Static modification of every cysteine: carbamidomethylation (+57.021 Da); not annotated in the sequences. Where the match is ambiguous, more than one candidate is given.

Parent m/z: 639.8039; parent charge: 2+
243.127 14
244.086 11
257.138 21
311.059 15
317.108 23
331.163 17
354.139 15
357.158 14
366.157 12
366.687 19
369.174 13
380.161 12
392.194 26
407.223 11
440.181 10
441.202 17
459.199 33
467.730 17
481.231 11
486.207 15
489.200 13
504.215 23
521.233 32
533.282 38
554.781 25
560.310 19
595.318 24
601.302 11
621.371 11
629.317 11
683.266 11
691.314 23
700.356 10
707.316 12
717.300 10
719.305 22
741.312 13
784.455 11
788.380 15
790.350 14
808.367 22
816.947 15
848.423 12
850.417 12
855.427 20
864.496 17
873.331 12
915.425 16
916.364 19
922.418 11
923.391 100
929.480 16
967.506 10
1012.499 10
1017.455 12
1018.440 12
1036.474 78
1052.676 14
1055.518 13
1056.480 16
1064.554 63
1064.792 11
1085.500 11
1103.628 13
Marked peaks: 392.194 y(3) | 521.233 y(4) | 707.316 y(5) | 808.367 y(6) | 923.391 y(7) | 1036.474 y(8) | 504.215 y(4)-NH3 | 790.350 y(6)-H2O
Ranking:
* EILDTWENMK (confidence 99%)
Formula: C56H87N13O19S | Theoretical neutral mass: 1277.5962 Da | Precursor error: -2.3 ppm | Intensity explained: 25% | Bonds covered: 6 of 9 | Species: Mus musculus | Precursor neutral mass: 1277.593 Da | Order not shown by the fragments: E1-I2, N8-K10

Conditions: Species: Mus musculus. Sample conditions: material: sperm from caudal epididymis; time: 8 weeks old; multiplexed genotypes: Tmem232 knockout and wild type. Digestion of the proteins employed trypsin. Mass spectrometer: timsTOF Pro. Charge deconvolution was applied to those fragments whose charge was readable.